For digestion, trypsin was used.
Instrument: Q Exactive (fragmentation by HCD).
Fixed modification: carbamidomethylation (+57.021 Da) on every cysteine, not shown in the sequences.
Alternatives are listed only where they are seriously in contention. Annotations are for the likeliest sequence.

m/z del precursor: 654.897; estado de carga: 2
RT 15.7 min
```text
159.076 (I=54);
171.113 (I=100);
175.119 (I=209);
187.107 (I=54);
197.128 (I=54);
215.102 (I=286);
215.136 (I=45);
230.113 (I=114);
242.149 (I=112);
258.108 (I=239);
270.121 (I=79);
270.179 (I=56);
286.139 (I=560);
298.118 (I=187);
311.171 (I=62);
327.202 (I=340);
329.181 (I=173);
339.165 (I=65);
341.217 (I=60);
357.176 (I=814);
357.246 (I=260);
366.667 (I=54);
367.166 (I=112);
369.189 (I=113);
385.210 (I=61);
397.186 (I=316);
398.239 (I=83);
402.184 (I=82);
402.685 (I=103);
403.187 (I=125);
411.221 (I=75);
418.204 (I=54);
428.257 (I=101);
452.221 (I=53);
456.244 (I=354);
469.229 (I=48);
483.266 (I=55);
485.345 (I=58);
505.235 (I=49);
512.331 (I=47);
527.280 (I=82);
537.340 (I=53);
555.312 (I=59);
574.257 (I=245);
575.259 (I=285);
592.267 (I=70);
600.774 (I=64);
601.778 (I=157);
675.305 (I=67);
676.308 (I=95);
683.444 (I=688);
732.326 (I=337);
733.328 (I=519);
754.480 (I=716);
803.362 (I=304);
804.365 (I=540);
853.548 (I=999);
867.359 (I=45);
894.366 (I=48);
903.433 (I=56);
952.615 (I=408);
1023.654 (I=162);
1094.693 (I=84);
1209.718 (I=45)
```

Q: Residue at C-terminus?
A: K, lysine.

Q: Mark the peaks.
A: 171.113 = internal AV, 187.107 = a_2, 215.102 = b_2, 242.149 = internal AAV, 258.108 = internal DAA, 270.179 = internal AVV, 286.139 = b_3, 327.202 = internal PTK, 329.181 = a_4, 339.165 = b_4-H2O, 341.217 = internal AAVV, 357.176 = b_4, 357.246 = y_3, 398.239 = internal APTK, 456.244 = b_5, 485.345 = y_4, 512.331 = y_10^2, 537.340 = internal PTKPL, 555.312 = b_6, 683.444 = y_6, 754.480 = y_7, 853.548 = y_8, 952.615 = y_9, 1023.654 = y_10, 1094.693 = y_11, 1209.718 = y_12

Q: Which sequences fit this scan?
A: VDAAVVAPTKPLK, probability 0.99

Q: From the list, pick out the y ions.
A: y3, y4, y6, y7, y8, y9, y10, y11 and y12.